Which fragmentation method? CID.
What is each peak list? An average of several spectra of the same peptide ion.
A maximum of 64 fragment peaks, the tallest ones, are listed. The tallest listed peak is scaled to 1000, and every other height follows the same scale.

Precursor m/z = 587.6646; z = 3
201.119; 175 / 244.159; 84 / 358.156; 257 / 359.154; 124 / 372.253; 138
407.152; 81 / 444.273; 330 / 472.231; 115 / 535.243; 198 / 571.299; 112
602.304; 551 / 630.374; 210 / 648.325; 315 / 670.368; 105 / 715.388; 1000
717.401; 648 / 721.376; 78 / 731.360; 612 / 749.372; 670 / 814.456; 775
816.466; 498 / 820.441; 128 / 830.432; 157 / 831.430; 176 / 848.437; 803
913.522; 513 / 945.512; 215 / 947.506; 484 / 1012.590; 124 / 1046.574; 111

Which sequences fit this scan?
KYGADITVVVIDDKPK [0.99]

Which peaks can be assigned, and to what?
TV internal (201.119); y2 (244.159); DDK internal (359.154); y3 (372.253); YGAD internal (407.152); IDDK internal (472.231); b5 (535.243); y5 (602.304); b6 (648.325); y6 (715.388); a7 (721.376); b7-18 (731.360); b7 (749.372); y7 (814.456); a8 (820.441); b8-18 (830.432); b8 (848.437); y8 (913.522); b9 (947.506); y9 (1012.590); b10 (1046.574)

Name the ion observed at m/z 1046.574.
m/z 1046.574 is identified as b10, representing the first 10 residues (KYGADITVVV), charge 1+.